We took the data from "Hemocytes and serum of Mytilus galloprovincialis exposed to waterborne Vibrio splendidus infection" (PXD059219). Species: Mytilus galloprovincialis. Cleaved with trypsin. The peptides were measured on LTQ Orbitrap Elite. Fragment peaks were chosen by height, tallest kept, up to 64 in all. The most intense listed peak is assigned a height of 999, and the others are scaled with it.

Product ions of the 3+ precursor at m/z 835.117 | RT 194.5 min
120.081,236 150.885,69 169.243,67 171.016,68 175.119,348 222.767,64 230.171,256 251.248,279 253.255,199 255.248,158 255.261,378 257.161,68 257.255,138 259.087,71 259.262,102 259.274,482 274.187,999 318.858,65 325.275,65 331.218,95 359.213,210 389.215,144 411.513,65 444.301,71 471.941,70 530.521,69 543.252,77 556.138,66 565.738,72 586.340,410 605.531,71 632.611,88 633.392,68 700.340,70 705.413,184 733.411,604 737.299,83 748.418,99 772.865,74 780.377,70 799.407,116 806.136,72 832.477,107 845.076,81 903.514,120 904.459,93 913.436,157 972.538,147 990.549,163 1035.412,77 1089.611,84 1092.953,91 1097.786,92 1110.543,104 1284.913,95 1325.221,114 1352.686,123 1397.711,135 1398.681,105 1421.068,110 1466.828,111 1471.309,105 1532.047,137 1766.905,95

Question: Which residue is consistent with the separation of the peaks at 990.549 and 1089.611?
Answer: Gap of 99.062 observed, consistent with residue mass 99.068 for valine (V).

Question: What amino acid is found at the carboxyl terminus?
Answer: Residue: arginine (R).

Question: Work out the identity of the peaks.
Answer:
  120.081 immonium F
  175.119 y1
  230.171 whole tag
  257.161 y2-NH3
  274.187 y2
  331.218 a1
  359.213 b1
  389.215 y3
  444.301 a2
  586.340 b3
  700.340 y6-NH3
  705.413 a4
  733.411 b4
  799.407 y7-NH3
  832.477 b5
  903.514 b6
  972.538 b7-H2O
  990.549 b7
  1089.611 b8
  1397.711 y12-NH3

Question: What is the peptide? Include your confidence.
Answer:
1. [TMT6plex]-ELNFVASVIDQLEVGRDDVR (confidence 99%)

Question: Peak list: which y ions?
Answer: y1, y2 and y3.

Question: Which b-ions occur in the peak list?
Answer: b1, b3, b4, b5, b6, b7 and b8.

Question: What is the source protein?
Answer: VWFA domain-containing protein (MGAL_10B019110, A0A8B6EJR9), residues 264 to 283.

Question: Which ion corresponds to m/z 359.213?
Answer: m/z 359.213 = b1; the first residue (E), charge 1+.